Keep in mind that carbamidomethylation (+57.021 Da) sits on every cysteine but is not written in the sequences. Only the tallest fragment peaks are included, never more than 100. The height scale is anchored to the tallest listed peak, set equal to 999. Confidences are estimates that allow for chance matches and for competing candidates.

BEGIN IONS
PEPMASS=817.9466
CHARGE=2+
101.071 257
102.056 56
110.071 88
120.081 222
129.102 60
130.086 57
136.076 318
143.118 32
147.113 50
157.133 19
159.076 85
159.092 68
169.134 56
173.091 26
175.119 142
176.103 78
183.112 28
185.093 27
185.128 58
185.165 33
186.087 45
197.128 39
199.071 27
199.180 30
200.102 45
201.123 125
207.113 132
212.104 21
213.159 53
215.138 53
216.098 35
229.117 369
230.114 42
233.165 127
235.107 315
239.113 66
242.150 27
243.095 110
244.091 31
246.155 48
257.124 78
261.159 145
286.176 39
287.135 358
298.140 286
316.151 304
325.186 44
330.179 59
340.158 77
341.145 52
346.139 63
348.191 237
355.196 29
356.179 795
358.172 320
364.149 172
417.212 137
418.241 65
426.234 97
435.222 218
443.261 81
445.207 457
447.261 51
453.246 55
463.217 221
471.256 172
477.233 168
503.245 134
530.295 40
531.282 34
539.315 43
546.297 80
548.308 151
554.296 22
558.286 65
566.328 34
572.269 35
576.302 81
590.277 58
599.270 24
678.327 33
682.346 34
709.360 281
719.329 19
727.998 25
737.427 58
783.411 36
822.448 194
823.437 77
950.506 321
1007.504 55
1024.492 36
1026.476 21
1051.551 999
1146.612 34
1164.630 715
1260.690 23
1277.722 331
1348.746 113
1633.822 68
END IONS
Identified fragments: 175.119 y(1), 246.155 y(2), 418.241 y(4), 546.297 y(5), 709.360 y(6), 822.448 y(7), 950.506 y(8), 1051.551 y(9), 1164.630 y(10), 1277.722 y(11), 1348.746 y(12), 159.076 b(2), 287.135 b(3), 358.172 b(4), 471.256 b(5), 1146.612 y(10)-H2O, 1260.690 y(11)-NH3, 340.158 b(4)-H2O, 341.145 b(4)-NH3, 453.246 b(5)-H2O, 566.328 b(6)-H2O, 330.179 a(4), 443.261 a(5), 257.124 int. GQA, 101.071 imm Q, 136.076 imm Y
Interpretation: TGQALLTQLYQTAAR - almost certain, 99%
Modifications: none; Cleavages seen: 12 of 14; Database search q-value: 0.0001; Order taken from the database: T1-G2, T12-A13

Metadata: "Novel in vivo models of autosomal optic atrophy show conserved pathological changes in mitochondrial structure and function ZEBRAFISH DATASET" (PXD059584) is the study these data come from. The sample derives from Danio rerio. Experimental condition: material: larval heads. Proteolysis was carried out with trypsin. Spectrometer: Q Exactive. Peaks come from MaxQuant's processed lists, in which most multiply charged fragments are given as 1+.